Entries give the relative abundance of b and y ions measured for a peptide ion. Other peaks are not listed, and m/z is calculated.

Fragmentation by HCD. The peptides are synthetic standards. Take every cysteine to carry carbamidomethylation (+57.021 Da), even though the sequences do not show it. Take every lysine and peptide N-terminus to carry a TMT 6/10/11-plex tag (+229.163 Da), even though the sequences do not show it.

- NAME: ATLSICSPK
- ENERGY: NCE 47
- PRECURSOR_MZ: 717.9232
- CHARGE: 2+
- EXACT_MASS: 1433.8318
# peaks
402.26 : 100 b2
473.33 : 97 y2
301.21 : 96 b1
602.37 : 84 b4
515.34 : 56 b3
376.28 : 42 y1
560.36 : 19 y3
720.39 : 16 y4
715.46 : 13 b5
875.49 : 8 b6
920.51 : 5 y6
833.48 : 4 y5
962.52 : 2 b7
END

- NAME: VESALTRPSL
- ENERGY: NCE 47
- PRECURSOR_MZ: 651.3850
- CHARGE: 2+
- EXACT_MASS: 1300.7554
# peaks
616.35 : 100 b4
545.31 : 72 b3
458.28 : 50 b2
329.24 : 49 b1
316.19 : 44 y3
729.43 : 40 b5
219.13 : 22 y2
830.48 : 15 b6
844.49 : 14 y8
472.29 : 11 y4
573.34 : 9 y5
973.53 : 7 y9
132.10 : 6 y1
493.80 : 4 b7++
542.32 : 3 b8++
686.42 : 3 y6
757.46 : 3 y7
END

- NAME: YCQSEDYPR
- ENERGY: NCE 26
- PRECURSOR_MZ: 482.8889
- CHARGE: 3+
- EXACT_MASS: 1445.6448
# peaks
766.34 : 100 y6
553.26 : 66 b2
550.26 : 49 y4
679.30 : 44 y5
435.24 : 42 y3
272.17 : 28 y2
894.40 : 19 y7
175.12 : 17 y1
681.32 : 14 b3
END

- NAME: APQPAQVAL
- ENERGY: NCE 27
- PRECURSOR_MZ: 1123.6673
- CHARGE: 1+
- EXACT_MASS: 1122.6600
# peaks
823.47 : 100 y8
526.32 : 79 b3
921.54 : 66 b7
822.47 : 49 b6
598.36 : 46 y6
992.57 : 38 b8
301.21 : 27 b1
694.41 : 27 b5
398.26 : 4 b2
623.37 : 2 b4
726.41 : 2 y7
430.27 : 1 y4
END

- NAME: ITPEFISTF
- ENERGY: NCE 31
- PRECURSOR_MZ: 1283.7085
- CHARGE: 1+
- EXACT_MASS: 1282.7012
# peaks
817.47 : 100 b5
444.30 : 85 b2
930.55 : 63 b6
670.40 : 62 b4
343.25 : 49 b1
1017.58 : 29 b7
1118.63 : 20 b8
840.41 : 17 y7
941.46 : 6 y8
267.13 : 3 y2
END